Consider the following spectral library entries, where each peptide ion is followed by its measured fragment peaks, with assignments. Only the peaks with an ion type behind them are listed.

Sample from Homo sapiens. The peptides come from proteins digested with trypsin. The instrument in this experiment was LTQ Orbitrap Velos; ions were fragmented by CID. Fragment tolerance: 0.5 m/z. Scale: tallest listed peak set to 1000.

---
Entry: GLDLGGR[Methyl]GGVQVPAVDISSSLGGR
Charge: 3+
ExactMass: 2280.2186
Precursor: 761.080
mz: [489.5, 553.6, 562.5, 576.5, 579.8, 646.6, 663.5, 664.5, 696.1, 743.4, 776.5, 810.3, 853.8, 891.6, 892.6, 940.4, 942.3, 990.7, 997.5, 1024.7, 1025.9, 1061.7, 1123.7, 1124.7, 1158.7, 1159.7]
intensity: [125, 272, 912, 270, 1000, 261, 335, 127, 559, 239, 122, 286, 400, 332, 109, 75, 147, 189, 152, 119, 190, 109, 667, 223, 793, 352]
assignment: ["y5", "b12-H2O 2+", "b12 2+", "y6", "y12 2+", "b14 2+", "y7", "y7 isotope", "b15 2+", "y15 2+", "y8", "b17 2+", "b18 2+", "y9", "y9 isotope", "b20 2+", "y20 2+", "y10", "b21 2+", "b11", "b22 2+", "y11", "b12", "b12 isotope", "y12", "y12 isotope"]
ID confidence: 0.99

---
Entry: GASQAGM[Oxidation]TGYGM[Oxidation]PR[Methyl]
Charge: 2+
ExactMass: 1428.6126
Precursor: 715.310
mz: [286.3, 326.3, 397.3, 415.3, 433.4, 490.3, 491.4, 543.9, 607.9, 619.3, 651.5, 653.5, 654.4, 706.4, 811.5, 812.4, 922.5, 923.6, 940.4, 941.5, 958.5, 959.6, 997.5, 998.6, 1015.5, 1016.5, 1086.5, 1087.6, 1126.4, 1144.5, 1145.5]
intensity: [434, 126, 114, 137, 190, 604, 138, 78, 291, 205, 792, 243, 96, 280, 550, 188, 228, 94, 187, 113, 236, 94, 168, 100, 1000, 506, 420, 179, 186, 221, 111]
assignment: ["y2", "b4-H2O", "b5-H2O", "b5 or y3-H2O", "y3", "y4", "y4 isotope", "y10 2+", "y11 2+", "b7", "y12 2+", "y5", "y5 isotope", "precursor-H2O 2+", "y7", "y7 isotope", "b10-H2O", "b10-H2O isotope", "b10", "b10 isotope", "y8", "y8 isotope", "b11", "b11 isotope", "y9", "y9 isotope", "y10", "y10 isotope", "b12-H2O", "b12", "b12 isotope"]
ID confidence: 0.90

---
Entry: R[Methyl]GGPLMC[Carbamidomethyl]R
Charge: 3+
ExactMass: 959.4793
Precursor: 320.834
mz: [191.6, 233.6, 248.2, 285.3, 335.3, 382.3, 395.8, 466.2, 495.3]
intensity: [186, 189, 294, 120, 164, 78, 1000, 453, 183]
assignment: ["b4 2+", "y3 2+", "b5 2+", "b3", "y2", "b4", "y7 2+", "y3", "b5"]
ID confidence: 0.98

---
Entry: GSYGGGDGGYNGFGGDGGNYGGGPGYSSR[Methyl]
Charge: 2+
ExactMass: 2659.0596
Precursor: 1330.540
mz: [680.5, 681.4, 737.3, 794.5, 795.6, 851.6, 852.5, 985.4, 1014.5, 1015.7, 1025.3, 1034.0, 1120.3, 1148.6, 1171.5, 1177.1, 1185.6, 1242.5, 1243.6, 1258.9, 1357.6, 1400.6, 1401.5, 1414.7, 1415.7, 1418.5, 1419.6, 1454.6, 1471.6, 1472.6, 1618.6, 1619.8, 1675.8, 1676.8, 1790.0, 1790.9, 1809.8, 1923.7, 1953.0, 1963.8]
intensity: [440, 127, 214, 256, 146, 688, 300, 119, 457, 155, 252, 110, 108, 275, 153, 511, 119, 987, 750, 417, 104, 160, 138, 372, 139, 281, 264, 109, 1000, 576, 171, 141, 687, 447, 341, 438, 127, 112, 111, 142]
assignment: ["y6", "y6 isotope", "y7", "y8", "y8 isotope", "y9", "y9 isotope", "b11", "y10", "y10 isotope", "b12-NH3 or y22-H2O 2+", "y22 2+", "y24 2+", "y25 2+", "b13-H2O", "y26 2+", "y12", "y13", "y13 isotope", "y27 2+", "y14", "b16-H2O", "b16-H2O isotope", "y15", "y15 isotope", "b16", "b16 isotope", "y16-NH3", "y16", "y16 isotope", "y17", "y17 isotope", "y18", "y18 isotope", "y19", "y19 isotope", "b20", "b22", "y20", "b23-NH3"]
ID confidence: 0.99